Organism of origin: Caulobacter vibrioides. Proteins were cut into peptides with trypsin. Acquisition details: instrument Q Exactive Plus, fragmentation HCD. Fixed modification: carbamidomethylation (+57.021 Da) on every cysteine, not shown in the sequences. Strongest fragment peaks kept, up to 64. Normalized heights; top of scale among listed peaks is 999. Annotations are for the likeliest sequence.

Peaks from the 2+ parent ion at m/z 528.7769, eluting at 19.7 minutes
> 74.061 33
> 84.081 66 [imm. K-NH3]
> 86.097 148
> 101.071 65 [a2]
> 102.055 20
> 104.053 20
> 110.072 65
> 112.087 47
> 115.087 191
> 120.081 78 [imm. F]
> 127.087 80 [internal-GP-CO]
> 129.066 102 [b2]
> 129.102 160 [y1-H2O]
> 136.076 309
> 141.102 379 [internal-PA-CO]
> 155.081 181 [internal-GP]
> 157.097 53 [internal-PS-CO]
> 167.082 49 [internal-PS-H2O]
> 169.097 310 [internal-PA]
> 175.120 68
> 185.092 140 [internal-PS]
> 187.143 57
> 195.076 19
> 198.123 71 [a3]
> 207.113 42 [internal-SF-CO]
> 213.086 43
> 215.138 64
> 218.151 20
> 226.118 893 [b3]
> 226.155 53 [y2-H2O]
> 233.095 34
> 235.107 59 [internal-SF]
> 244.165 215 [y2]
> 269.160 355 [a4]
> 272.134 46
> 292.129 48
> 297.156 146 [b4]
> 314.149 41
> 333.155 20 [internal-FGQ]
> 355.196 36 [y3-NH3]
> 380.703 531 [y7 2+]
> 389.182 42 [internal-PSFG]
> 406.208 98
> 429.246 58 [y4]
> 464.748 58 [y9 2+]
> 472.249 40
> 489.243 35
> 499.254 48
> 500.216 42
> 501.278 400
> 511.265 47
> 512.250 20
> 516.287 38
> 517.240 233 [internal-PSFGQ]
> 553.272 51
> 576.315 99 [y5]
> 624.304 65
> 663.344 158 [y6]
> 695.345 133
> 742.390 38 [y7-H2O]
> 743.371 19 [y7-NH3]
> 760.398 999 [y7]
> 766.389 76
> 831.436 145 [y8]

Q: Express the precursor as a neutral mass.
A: It is 1055.539 Da, since (m/z − 1.00728) × 2 gives that value.

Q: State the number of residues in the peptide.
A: Residue count: 11.

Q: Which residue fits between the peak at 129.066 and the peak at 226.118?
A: The gap is 97.052, which matches proline (P), residue mass 97.053.

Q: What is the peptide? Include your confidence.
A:
1. AGPAPSFGQPK	99%
Further peaks fit a co-eluting peptide: GAYAAAYNTR [z=2] - y1 175.120, b3 292.129, y4 553.272, y6 695.345, y7 766.389